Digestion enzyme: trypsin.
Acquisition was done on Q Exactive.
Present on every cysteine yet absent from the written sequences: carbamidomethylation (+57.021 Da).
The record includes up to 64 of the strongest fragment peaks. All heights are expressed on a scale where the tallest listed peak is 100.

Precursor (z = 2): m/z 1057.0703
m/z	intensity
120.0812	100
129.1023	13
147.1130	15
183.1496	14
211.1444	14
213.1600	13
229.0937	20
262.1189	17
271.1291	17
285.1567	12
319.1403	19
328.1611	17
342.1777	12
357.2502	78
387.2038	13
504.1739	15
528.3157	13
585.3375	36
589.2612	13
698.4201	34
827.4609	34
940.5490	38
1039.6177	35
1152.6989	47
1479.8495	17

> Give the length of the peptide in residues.
Length: 20 residues.

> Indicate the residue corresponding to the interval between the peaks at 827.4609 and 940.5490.
Measured gap 113.0881 versus residue mass 113.0841: a match to leucine or isoleucine (L/I).

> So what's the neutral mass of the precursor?
2112.126 Da = 2 × (m/z − 1.00728).

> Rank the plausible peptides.
SDFNGLNNVLVIELGGNPLK
ID confidence: confident, 99%

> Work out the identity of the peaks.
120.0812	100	F immonium
129.1023	13	y1-H2O
147.1130	15	y1
183.1496	14	internal PL-CO
211.1444	14	internal PL
213.1600	13	internal VL
229.0937	20	internal NN
262.1189	17	internal FN
271.1291	17	n/a
285.1567	12	internal NGL
319.1403	19	internal FNG
328.1611	17	internal NNV
342.1777	12	internal LNN
357.2502	78	y3
387.2038	13	n/a
504.1739	15	b5-NH3
528.3157	13	y5
585.3375	36	y6
589.2612	13	n/a
698.4201	34	y7
827.4609	34	y8
940.5490	38	y9
1039.6177	35	y10
1152.6989	47	y11
1479.8495	17	y14

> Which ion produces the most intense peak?
m/z 120.0812: F immonium, the immonium ion of phenylalanine.

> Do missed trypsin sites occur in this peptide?
None present.